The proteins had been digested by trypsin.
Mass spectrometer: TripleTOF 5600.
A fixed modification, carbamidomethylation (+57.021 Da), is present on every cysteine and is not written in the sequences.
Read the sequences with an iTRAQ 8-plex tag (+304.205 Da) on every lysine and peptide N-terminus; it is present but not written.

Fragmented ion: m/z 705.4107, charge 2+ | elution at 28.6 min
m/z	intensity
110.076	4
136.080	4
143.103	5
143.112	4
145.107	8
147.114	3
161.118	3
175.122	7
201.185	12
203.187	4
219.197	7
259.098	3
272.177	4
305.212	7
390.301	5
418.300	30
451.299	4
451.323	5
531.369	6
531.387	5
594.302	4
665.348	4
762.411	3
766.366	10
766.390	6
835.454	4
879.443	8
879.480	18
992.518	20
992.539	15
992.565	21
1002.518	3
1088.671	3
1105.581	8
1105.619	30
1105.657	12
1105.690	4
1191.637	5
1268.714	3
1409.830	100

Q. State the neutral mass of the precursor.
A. 1408.807 Da, where the mass equals 2 times (m/z − 1.00728).

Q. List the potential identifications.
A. IILTASGGAFR
Probability: 0.99

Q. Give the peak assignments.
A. 418.300 b1; 992.565 y10; 879.480 y9; 175.122 y1; 766.390 y8; 531.387 b2; 390.301 a1; 665.348 y7; 594.302 y6; 1088.671 b9

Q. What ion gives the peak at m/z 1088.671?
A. The ion b9 accounts for m/z 1088.671: the first 9 residues (IILTASGGA), charge 1+.